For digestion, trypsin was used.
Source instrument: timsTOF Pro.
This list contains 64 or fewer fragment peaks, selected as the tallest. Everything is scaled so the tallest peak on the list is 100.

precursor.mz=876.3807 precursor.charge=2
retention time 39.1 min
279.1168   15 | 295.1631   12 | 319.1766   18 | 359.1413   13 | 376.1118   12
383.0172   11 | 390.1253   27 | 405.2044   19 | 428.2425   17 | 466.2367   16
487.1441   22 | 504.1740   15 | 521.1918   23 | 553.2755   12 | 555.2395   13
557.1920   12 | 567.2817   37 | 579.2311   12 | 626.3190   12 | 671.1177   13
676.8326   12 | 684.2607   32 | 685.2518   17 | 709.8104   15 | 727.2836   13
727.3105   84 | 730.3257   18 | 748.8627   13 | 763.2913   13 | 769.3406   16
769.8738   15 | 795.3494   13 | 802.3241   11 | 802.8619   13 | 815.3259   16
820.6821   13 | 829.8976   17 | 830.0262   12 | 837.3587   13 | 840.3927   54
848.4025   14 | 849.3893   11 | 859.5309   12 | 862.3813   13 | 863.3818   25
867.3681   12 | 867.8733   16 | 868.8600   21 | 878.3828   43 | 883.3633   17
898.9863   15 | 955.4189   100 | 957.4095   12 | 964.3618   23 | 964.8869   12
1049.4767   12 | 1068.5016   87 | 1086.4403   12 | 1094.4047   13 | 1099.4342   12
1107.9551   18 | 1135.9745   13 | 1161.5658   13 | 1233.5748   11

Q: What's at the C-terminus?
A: The residue is arginine (R).

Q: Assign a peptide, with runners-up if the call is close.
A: YNQDYLDIC(cam)TYQR
How sure: 0.99

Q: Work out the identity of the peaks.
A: 466.2367: y3, 521.1918: b4, 567.2817: y4, 684.2607: b5, 727.3105: y5, 840.3927: y6, 867.3681: prec-H2O 2+, 867.8733: prec-H2O 2+ isotope, 955.4189: y7, 1068.5016: y8

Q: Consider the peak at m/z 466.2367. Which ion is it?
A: For m/z 466.2367, the assignment is y3: the last 3 residues (YQR), charge 1+.